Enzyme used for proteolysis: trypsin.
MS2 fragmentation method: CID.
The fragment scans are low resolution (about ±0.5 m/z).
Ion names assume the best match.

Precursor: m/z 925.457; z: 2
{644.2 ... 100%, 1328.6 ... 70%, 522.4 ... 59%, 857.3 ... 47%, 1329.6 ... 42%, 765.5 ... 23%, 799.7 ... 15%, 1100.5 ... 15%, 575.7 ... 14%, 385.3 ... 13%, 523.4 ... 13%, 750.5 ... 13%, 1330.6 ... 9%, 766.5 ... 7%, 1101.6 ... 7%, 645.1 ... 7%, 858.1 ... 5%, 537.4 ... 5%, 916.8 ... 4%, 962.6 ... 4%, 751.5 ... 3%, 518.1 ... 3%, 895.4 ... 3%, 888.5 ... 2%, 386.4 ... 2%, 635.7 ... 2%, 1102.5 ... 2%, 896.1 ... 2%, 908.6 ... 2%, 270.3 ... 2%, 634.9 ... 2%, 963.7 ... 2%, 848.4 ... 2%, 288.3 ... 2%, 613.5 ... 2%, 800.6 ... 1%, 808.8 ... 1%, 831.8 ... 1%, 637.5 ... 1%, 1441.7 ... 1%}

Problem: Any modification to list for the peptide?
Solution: No modification to report.

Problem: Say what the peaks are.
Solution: 522.4 [y4] | 750.5 [y6] | 962.6 [y8] | 644.2 [y11++] | 888.5 [b8] | 1100.5 [b10] | 1328.6 [b12] | 1441.7 [b13] | 799.7 [b14++] | 848.4 [y7-NH3] | 523.4 [y4 M+1] | 751.5 [y6 M+1] | 963.7 [y8 M+1] | 1329.6 [b12 M+1]

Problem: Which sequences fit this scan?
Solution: GMYPDPARPDIDLRPH
Confidence in the match: secure

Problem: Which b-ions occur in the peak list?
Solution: b8, b10, b12, b13 and b14.

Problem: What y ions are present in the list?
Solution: y4, y6, y8 and y11.